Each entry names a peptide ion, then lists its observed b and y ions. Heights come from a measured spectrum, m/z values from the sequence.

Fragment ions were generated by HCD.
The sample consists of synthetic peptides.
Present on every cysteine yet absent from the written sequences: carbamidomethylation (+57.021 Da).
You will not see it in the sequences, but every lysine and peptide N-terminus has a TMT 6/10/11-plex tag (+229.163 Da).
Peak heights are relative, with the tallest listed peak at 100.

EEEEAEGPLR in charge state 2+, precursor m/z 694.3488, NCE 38
175.119 = 64.0 "y(1)"
288.203 = 1.0 "y(2)"
359.213 = 23.0 "b(1)"
385.256 = 6.0 "y(3)"
442.277 = 100.0 "y(4)"
488.255 = 20.0 "b(2)"
571.320 = 4.0 "y(5)"
617.298 = 25.0 "b(3)"
642.357 = 29.0 "y(6)"
746.341 = 48.0 "b(4)"
771.400 = 13.0 "y(7)"
817.378 = 35.0 "b(5)"
900.442 = 14.0 "y(8)"
946.420 = 44.0 "b(6)"
1003.442 = 43.0 "b(7)"
1029.485 = 15.0 "y(9)"
1100.495 = 4.0 "b(8)"
1213.579 = 12.0 "b(9)"

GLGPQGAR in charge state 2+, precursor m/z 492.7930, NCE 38
175.119 = 100.0 "y(1)"
287.192 = 23.0 "b(1)"
303.178 = 11.0 "y(3)"
400.276 = 30.0 "b(2)"
457.297 = 73.0 "b(3)"
528.289 = 8.0 "y(5)"
585.310 = 21.0 "y(6)"
682.409 = 32.0 "b(5)"
698.394 = 9.0 "y(7)"
739.430 = 27.0 "b(6)"
810.467 = 21.0 "b(7)"

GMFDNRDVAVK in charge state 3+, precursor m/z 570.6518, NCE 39
287.192 = 37.0 "b(1)"
376.276 = 81.0 "y(1)"
418.232 = 58.0 "b(2)"
475.344 = 47.0 "y(2)"
475.739 = 4.0 "b(6)++"
515.814 = 68.0 "y(7)++"
533.253 = 21.0 "b(7)++"
546.381 = 63.0 "y(3)"
565.301 = 32.0 "b(3)"
582.787 = 4.0 "b(8)++"
618.306 = 7.0 "b(9)++"
645.450 = 26.0 "y(4)"
680.328 = 100.0 "b(4)"
760.477 = 20.0 "y(5)"
794.370 = 15.0 "b(5)"

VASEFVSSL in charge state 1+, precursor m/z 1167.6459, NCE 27
329.239 = 23.0 "b(1)"
400.276 = 24.0 "b(2)"
487.308 = 14.0 "b(3)"
616.350 = 39.0 "b(4)"
763.419 = 72.0 "b(5)"
862.487 = 100.0 "b(6)"
949.519 = 45.0 "b(7)"
1036.551 = 22.0 "b(8)"

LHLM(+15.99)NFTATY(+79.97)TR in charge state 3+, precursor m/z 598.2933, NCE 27
175.119 = 6.0 "y(1)"
240.660 = 6.0 "b(2)++"
276.167 = 4.0 "y(2)"
297.202 = 20.0 "b(3)++"
310.626 = 2.0 "y(4)++"
343.254 = 4.0 "b(1)"
346.144 = 3.0 "y(5)++"
370.720 = 61.0 "b(4)++"
396.668 = 4.0 "y(6)++"
427.741 = 88.0 "b(5)++"
470.202 = 3.0 "y(7)++"
480.313 = 43.0 "b(2)"
501.276 = 90.0 "b(6)++"
519.196 = 12.0 "y(3)"
551.799 = 26.0 "b(7)++"
587.318 = 12.0 "b(8)++"
593.397 = 24.0 "b(3)"
600.741 = 8.0 "y(9)++"
620.244 = 39.0 "y(4)"
637.842 = 2.0 "b(9)++"
657.283 = 6.0 "y(10)++"
691.281 = 74.0 "y(5)"
740.433 = 8.0 "b(4)"
792.329 = 100.0 "y(6)"
854.476 = 3.0 "b(5)"
939.397 = 17.0 "y(7)"
1001.544 = 2.0 "b(6)"
1053.440 = 22.0 "y(8)"
1102.592 = 1.0 "b(7)"
1200.475 = 2.0 "y(9)"

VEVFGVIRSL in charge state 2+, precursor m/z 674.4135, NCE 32
132.102 = 3.0 "y(1)"
219.134 = 20.0 "y(2)"
329.239 = 59.0 "b(1)"
375.235 = 8.0 "y(3)"
458.281 = 50.0 "b(2)"
488.319 = 6.0 "y(4)"
557.350 = 28.0 "b(3)"
565.350 = 100.0 "b(8)++"
587.388 = 3.0 "y(5)"
608.866 = 28.0 "b(9)++"
644.409 = 17.0 "y(6)"
704.418 = 16.0 "b(4)"
761.440 = 29.0 "b(5)"
791.477 = 20.0 "y(7)"
860.508 = 38.0 "b(6)"
890.546 = 21.0 "y(8)"
973.592 = 13.0 "b(7)"
1019.588 = 34.0 "y(9)"